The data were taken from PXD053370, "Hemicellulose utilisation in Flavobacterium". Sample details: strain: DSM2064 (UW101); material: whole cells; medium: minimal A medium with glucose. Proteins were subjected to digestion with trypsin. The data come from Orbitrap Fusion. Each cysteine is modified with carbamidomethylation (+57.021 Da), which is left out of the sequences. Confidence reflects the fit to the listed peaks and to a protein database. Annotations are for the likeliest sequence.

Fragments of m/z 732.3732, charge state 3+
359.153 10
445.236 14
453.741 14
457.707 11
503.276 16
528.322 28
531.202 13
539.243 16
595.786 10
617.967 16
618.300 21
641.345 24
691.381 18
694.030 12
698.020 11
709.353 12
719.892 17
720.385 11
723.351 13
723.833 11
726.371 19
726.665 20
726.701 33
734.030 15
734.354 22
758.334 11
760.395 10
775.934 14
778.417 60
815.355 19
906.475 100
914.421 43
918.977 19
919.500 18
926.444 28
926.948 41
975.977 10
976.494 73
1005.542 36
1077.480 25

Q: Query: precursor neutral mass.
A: In daltons, 2194.098, from (m/z − 1.00728) × 3.

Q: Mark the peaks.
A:
- b3, 359.15
- y8++, 453.74
- b9++, 457.71
- y9++, 503.28
- y5, 528.32
- b5, 531.20
- b10++, 539.24
- b11++, 595.79
- y11++, 641.35
- y6, 691.38
- y19+++, 694.03
- b13++, 709.35
- parent-H2O+++, 726.37
- parent-NH3+++, 726.70
- b7, 758.33
- y14++, 775.93
- y7, 778.42
- b8, 815.36
- y8, 906.48
- b9, 914.42
- y17++, 918.98
- y18++, 976.49
- y9, 1005.54
- b10, 1077.48

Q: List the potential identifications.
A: DKDGN(deam)NLGVYLVQSYRPAGK
Posterior probability: 85%
Lower-ranked matches: DKDGNN(deam)LGVYLVQSYRPAGK, probability 10%
The peaks do not settle the modification site.